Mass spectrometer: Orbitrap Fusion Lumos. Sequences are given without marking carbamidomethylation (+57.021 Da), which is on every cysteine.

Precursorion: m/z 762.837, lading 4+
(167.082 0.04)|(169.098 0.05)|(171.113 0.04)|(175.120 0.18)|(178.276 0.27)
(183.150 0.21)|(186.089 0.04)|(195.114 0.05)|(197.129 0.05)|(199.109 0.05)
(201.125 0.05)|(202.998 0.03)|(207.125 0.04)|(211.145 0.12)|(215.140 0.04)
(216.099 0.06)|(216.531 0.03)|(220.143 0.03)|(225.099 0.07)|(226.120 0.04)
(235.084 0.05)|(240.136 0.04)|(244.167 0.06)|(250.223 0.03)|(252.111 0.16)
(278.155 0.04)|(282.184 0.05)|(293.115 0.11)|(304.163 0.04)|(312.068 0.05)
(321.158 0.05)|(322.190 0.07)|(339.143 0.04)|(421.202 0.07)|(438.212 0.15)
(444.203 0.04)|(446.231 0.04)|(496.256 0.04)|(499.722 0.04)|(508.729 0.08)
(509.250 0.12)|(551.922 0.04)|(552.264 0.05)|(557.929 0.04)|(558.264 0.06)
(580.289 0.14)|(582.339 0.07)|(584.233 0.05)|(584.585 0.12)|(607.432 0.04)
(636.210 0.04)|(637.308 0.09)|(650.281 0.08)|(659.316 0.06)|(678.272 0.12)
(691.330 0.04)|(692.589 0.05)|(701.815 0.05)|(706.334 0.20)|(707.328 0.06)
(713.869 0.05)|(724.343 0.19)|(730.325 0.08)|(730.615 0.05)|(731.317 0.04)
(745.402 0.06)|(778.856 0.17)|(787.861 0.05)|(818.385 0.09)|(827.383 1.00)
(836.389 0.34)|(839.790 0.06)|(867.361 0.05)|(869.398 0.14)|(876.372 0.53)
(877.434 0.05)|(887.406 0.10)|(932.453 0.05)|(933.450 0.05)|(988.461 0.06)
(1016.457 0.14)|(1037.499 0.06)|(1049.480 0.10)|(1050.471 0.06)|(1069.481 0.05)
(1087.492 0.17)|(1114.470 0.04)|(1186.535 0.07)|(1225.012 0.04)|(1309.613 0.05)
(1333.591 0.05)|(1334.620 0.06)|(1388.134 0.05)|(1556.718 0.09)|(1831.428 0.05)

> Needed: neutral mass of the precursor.
Taking the proton mass 1.00728 off the m/z and then multiplying by 4 gives 3047.319 Da.

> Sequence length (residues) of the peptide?
28 residues.

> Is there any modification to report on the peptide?
Yes, it has phosphorylation on S17.

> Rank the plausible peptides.
SHNVAAGSYEAPLPPGS(ph)FHGDFAYGTYR [0.99]

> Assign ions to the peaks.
[(169.098, "internal AP"), (171.113, "internal VA"), (175.120, "y1+"), (183.150, "internal PL-CO"), (195.114, "internal PP"), (211.145, "internal PL"), (216.099, "internal AGS"), (225.099, "b2+"), (252.111, "internal HN"), (282.184, "internal APL"), (293.115, "internal YE"), (321.158, "y2-NH3+"), (339.143, "b3+"), (438.212, "b4+"), (444.203, "b9++"), (496.256, "y4+"), (499.722, "b10-H2O++"), (508.729, "b10++"), (509.250, "b5+"), (580.289, "b6+"), (584.585, "y15+++"), (637.308, "b7+"), (659.316, "y5+"), (701.815, "y12-H3PO4++"), (706.334, "b8-H2O+"), (707.328, "b8-H2O+ isotope"), (724.343, "b8+"), (730.325, "y13-H3PO4++"), (778.856, "y14-H3PO4++"), (827.383, "y15-H3PO4++"), (867.361, "y15-H2O++"), (869.398, "b9-H2O+"), (876.372, "y15++"), (877.434, "y7+"), (887.406, "b9+"), (932.453, "y17-H3PO4++"), (988.461, "a10+"), (1016.457, "b10+"), (1049.480, "y9+"), (1050.471, "y9+ isotope"), (1069.481, "b11-H2O+"), (1087.492, "b11+"), (1186.535, "y10+"), (1333.591, "y11+"), (1556.718, "y14-H3PO4+")]

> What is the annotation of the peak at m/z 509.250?
Peak at m/z 509.250, assigned b5+: the first 5 residues (SHNVA), charge 1+.

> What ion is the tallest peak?
m/z 827.383 is labelled y15-H3PO4++, which refers to the last 15 residues (PPGSFHGDFAYGTYR), charge 2+ after loss of phosphoric acid.

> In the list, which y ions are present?
y1, y4, y5, y7, y9, y10, y11 and y15.